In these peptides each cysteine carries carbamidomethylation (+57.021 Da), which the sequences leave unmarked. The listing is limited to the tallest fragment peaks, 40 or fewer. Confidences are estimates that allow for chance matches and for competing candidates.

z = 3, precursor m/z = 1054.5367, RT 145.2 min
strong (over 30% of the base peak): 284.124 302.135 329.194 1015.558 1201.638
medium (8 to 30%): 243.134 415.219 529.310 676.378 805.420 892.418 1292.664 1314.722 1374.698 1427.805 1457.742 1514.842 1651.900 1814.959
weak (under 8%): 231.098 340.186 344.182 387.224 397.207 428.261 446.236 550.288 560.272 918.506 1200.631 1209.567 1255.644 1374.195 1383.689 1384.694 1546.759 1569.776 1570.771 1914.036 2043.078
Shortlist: {"ATELYGQENIEVYHSLLWPLEFTVPGR": "firm"}
Precursor error: +0.4 ppm
Explained intensity: 88%
Backbone bonds with an ion: 18 of 26
Order not fixed by the main ion series: A1-E3, G6-I10, P25-R27
Peak identities: 231.098 internal TE, 243.134 internal EL, 284.124 b3-H2O, 302.135 b3, 329.194 y3, 340.186 internal PLE, 344.182 internal TEL, 387.224 a4, 397.207 b4-H2O, 415.219 b4, 428.261 y4, 529.310 y5, 560.272 b5-H2O, 676.378 y6, 805.420 y7, 918.506 y8, 1015.558 y9, 1201.638 y10, 1255.644 y21-NH3++, 1292.664 y22++, 1314.722 y11, 1374.195 y23++, 1374.698 y23++ M+1, 1427.805 y12, 1514.842 y13, 1651.900 y14, 1814.959 y15, 1914.036 y16, 2043.078 y17

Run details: The material is from Dicentrarchus labrax. Conditions of this sample: material: liver; time: 85 days of feeding. Peptides were produced with trypsin as the protease. The peptides were measured on Q Exactive.